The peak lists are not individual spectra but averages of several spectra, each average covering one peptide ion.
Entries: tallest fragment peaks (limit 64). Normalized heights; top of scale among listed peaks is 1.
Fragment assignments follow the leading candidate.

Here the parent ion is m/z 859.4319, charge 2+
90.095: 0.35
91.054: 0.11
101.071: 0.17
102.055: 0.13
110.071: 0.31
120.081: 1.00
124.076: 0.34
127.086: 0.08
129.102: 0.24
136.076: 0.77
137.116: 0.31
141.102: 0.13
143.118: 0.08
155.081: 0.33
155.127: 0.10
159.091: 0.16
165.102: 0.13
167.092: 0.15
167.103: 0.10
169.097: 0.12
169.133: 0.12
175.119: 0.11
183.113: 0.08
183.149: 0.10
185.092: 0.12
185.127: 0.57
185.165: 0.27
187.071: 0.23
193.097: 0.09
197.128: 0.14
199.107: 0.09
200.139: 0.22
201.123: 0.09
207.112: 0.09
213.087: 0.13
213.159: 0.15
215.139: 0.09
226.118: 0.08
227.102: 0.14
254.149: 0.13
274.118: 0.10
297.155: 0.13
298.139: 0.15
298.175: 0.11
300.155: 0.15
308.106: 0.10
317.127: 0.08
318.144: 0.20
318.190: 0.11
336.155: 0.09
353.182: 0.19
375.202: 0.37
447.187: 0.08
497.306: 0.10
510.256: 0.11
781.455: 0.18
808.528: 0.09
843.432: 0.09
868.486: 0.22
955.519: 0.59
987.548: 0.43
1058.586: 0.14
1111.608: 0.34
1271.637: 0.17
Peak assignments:
y(1)	185.13
y(5)	497.31
y(9)	781.46
y(10)	868.49
y(11)	955.52
y(13)	1111.61
y(14)	1271.64
b(2)	187.07
b(3)	300.16
a(1)	102.06
internal-C(+57.02)GV	317.13
imm(F)	120.08
Candidates:
1) EGIFC(+57.02)GVSSGGAVAGALR(+10.01) (99%)
Formula: C66[13C]6H118N18[15N]4O24S
Intensity explained: 30%
Backbone bonds with an ion: 9 of 17
Organism: Escherichia coli
Order not fixed by the main ion series: E1-G2, G6-V7, G10-V13, A14-L17

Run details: Organism of origin: Escherichia coli. MS/MS fragmentation: HCD.